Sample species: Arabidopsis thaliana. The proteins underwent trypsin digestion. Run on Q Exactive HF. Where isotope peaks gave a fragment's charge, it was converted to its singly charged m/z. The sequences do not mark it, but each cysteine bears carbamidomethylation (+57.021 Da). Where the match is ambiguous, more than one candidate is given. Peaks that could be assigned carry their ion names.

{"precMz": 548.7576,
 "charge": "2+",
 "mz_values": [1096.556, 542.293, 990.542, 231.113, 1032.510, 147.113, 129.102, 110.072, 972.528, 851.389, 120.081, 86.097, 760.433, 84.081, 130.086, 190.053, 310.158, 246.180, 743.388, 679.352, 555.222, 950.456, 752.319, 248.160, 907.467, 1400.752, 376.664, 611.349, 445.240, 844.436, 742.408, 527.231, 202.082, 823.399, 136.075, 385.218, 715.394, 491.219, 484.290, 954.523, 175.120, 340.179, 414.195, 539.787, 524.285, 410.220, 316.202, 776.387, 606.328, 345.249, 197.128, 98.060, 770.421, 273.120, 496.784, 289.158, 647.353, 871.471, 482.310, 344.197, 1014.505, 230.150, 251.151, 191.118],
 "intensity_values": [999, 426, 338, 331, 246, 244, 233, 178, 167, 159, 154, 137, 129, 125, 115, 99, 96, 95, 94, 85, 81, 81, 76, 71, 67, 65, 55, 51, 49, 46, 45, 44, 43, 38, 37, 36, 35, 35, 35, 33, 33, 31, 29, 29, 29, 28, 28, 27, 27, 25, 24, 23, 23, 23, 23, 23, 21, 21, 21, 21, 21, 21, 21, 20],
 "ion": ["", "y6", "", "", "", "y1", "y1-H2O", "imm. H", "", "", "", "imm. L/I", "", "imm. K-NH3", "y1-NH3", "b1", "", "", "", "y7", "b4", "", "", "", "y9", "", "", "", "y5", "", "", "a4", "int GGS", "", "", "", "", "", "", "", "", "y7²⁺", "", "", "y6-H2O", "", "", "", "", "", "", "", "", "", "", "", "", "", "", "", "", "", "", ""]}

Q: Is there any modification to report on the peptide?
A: Yes, modified as follows: acetylation on the N-terminus and oxidation on M1.

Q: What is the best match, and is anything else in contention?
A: (+42.01)-M(+15.99)DLHPPGGSK
Match confidence: secure
Other contenders: none

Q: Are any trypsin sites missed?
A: Missed sites: 0.

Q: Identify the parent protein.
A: Probable phosphoinositide phosphatase SAC9 (SAC9, Q7XZU0), residues 1 to 10 (other genes whose proteins hold it: 4).